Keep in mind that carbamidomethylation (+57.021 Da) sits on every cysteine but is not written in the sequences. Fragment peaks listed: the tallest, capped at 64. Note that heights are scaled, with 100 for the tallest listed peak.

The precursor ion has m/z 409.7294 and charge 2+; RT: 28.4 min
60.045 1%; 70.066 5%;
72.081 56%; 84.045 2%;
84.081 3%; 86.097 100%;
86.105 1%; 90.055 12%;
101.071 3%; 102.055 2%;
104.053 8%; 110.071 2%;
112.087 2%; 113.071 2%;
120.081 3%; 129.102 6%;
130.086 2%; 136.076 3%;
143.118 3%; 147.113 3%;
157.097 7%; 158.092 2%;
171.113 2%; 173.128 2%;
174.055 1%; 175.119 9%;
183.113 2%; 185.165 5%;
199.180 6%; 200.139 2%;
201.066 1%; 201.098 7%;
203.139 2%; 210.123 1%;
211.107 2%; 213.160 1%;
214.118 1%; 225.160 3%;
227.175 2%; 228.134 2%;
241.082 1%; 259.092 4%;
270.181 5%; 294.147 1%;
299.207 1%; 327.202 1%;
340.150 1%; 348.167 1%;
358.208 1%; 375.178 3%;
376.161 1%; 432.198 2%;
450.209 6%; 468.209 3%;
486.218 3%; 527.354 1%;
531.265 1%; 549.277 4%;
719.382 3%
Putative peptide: VGLVGW(+31.99)R 65%
Measured neutral mass: 817.444 Da
Fragment ions: imm V = 72.081, imm L/I = 86.097, imm R-17 = 112.087, a2 = 129.102, internal GL-28 = 143.118, b2 = 157.097, y1-17 = 158.092, internal GL = 171.113, y1 = 175.119, internal LV-28 = 185.165, internal LV = 213.160, b3 = 270.181, internal GLVG = 327.202, y2-18 = 375.178, y2-17 = 376.161, y3-18 = 432.198, y3 = 450.209, y4-18 = 531.265, y4 = 549.277, y6 = 719.382

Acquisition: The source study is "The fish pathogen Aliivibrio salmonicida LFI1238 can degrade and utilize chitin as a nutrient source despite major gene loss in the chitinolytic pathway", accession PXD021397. Sampled organism(s): Aliivibrio salmonicida LFI1238. Experimental condition: strain: LFI1238; medium: minimal medium with 1% beta-chitin as sole carbon source; time: mid-exponential phase. Peptides were generated by digestion with trypsin. The spectra come from Q Exactive, and fragmentation was by HCD.